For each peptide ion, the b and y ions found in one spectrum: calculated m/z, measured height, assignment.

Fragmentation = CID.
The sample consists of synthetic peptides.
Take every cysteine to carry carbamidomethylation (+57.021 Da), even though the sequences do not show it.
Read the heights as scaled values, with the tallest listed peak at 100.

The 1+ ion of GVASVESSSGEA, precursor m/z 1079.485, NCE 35
363.151 | 1 <y4>
414.235 | 2 <b5>
537.215 | 6 <y6>
543.277 | 7 <b6>
630.309 | 10 <b7>
666.258 | 20 <y7>
717.341 | 7 <b8>
765.326 | 6 <y8>
804.373 | 10 <b9>
852.358 | 8 <y9>
861.395 | 11 <b10>
923.395 | 8 <y10>
990.437 | 100 <b11>
1022.464 | 2 <y11>

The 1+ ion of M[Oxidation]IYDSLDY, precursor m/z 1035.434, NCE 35
424.190 | 14 <b3>
497.224 | 1 <y4>
539.217 | 25 <b4>
612.251 | 4 <y5>
626.249 | 24 <b5>
739.333 | 46 <b6>
775.314 | 24 <y6>
854.360 | 100 <b7>

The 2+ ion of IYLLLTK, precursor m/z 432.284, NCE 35
147.113 | 2 <y1>
248.160 | 3 <y2>
277.155 | 35 <b2>
294.210 | 1 <y5++>
361.245 | 5 <y3>
375.742 | 3 <y6++>
390.239 | 8 <b3>
474.329 | 12 <y4>
503.323 | 2 <b4>
587.413 | 100 <y5>
616.407 | 2 <b5>
717.455 | 2 <b6>
750.476 | 17 <y6>